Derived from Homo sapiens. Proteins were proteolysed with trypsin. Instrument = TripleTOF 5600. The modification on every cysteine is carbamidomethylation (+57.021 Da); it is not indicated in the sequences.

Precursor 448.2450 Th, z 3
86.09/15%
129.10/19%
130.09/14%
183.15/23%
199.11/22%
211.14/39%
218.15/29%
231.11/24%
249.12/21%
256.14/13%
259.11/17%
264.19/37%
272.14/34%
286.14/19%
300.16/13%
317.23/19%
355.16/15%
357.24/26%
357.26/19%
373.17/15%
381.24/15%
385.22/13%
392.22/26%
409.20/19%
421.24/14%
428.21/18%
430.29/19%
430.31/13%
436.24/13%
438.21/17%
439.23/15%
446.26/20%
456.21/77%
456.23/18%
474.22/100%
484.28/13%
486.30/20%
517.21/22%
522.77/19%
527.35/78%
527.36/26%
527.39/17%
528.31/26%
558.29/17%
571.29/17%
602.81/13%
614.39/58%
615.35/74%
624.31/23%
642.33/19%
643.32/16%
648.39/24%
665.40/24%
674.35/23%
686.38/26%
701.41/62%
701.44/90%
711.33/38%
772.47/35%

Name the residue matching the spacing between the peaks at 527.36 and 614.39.
The gap is 87.03, which matches serine (S), residue mass 87.03.

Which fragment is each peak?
[(130.09, "y1-NH3"), (199.11, "b2"), (218.15, "y2"), (300.16, "b3"), (373.17, "int(PTSS)"), (456.21, "b5-H2O"), (474.22, "b5"), (527.36, "y5"), (614.39, "y6"), (624.31, "b7-H2O"), (701.41, "y7"), (711.33, "b8-H2O"), (772.47, "y8")]

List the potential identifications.
TPTSSPASSPLVAK
Probability: 0.99

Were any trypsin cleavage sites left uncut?
The peptide contains none.